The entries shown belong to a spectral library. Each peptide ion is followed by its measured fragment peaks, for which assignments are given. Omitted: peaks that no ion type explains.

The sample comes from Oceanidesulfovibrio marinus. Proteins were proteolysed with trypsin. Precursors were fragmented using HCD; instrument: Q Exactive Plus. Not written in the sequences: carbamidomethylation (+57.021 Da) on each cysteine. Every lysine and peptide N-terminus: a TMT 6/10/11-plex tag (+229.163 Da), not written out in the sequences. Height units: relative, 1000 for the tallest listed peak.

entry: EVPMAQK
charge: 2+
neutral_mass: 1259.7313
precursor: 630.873
mz: [902.533,885.469,803.464,757.411,706.413,686.374,622.363,621.867,575.371,555.336,504.334,458.280,451.768,430.286,402.235,376.275,359.212,345.196,331.217,230.170]
intensity: [203,74,1000,71,57,97,85,78,170,26,122,916,35,253,80,357,844,32,136,517]
annotation: ["y6","b6","y5","b5","y4","b4","precursor-NH3++","precursor-H2O++","y3","b3","y2","b2","y6++","a2","y5++","y1","b1","y4-NH3++","a1","intact tag"]
How sure: confident, 99%

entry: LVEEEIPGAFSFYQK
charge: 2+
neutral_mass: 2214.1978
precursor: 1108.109
mz: [1872.955,1839.938,1773.893,1644.848,1515.807,1386.762,1314.710,1273.678,1256.655,1176.623,1167.643,1119.594,1099.101,1096.613,1048.568,1039.586,942.534,914.539,901.498,829.450,814.464,801.454,700.408,672.414,667.397,637.342,571.365,543.370,504.334,442.322,414.327,376.275,343.254,315.259,230.170,226.118,120.081]
intensity: [48,26,62,65,61,124,32,1000,31,52,55,36,97,38,93,19,970,116,116,899,67,100,239,40,168,25,275,32,196,313,46,295,406,132,498,26,22]
annotation: ["y14","b14","y13","y12","y11","y10","b10","y9","y9-NH3","y8","b9","y7","precursor-H2O++","b8","y6","b7","b6","a6","y5","b5","y4","a5","b4","a4","y3","y9++","b3","a3","y2","b2","a2","y1","b1","a1","intact tag","PGA internal","F immonium"]
How sure: confident, 99%